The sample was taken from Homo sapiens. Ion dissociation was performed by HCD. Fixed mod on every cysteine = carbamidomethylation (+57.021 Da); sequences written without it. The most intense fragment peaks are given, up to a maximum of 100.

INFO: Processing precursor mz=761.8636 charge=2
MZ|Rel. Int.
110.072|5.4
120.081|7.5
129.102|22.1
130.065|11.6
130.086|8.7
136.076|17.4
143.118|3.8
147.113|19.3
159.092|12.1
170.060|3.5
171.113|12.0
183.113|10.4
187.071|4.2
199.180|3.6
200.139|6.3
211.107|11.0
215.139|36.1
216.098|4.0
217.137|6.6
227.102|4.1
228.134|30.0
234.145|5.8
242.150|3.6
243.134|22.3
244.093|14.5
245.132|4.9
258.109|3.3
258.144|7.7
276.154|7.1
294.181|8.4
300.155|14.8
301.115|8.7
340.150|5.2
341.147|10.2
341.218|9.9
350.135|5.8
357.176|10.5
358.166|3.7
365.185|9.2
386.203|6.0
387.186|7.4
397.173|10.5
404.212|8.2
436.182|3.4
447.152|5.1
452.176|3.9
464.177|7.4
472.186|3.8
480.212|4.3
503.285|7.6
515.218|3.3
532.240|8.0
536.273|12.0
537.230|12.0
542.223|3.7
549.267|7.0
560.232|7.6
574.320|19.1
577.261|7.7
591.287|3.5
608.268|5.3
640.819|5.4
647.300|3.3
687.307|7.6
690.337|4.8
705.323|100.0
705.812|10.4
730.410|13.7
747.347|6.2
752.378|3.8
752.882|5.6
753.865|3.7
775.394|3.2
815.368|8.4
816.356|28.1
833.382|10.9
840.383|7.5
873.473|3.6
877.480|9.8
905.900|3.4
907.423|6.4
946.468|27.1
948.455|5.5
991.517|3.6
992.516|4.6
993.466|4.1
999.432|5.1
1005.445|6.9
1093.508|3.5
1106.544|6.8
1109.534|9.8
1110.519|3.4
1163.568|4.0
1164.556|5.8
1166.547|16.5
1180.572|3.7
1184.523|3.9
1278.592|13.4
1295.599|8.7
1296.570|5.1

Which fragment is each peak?
  129.10 y1-H2O
  130.09 y1-NH3
  136.08 Y immonium
  147.11 y1
  187.07 EG internal
  200.14 a2
  211.11 b2-NH3
  216.10 NE-CO internal
  228.13 b2
  234.15 y2
  242.15 LQ internal
  244.09 NE internal
  301.12 NEG internal
  340.15 b3-NH3
  341.15 PAGD internal
  350.14 EGY internal
  357.18 b3
  365.19 y3
  397.17 b4-NH3
  464.18 NEGY internal
  472.19 PAGDM internal
  480.21 y4
  537.23 y5
  549.27 a5
  560.23 b5-NH3
  577.26 b5
  608.27 y6
  687.31 y7-H2O
  705.32 y7
  815.37 y8-H2O
  816.36 y8-NH3
  833.38 y8
  946.47 y9
  1109.53 y10
  1166.55 y11
  1295.60 y12

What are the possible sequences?
LNEGYLQPAGDMSK
Confidence: firm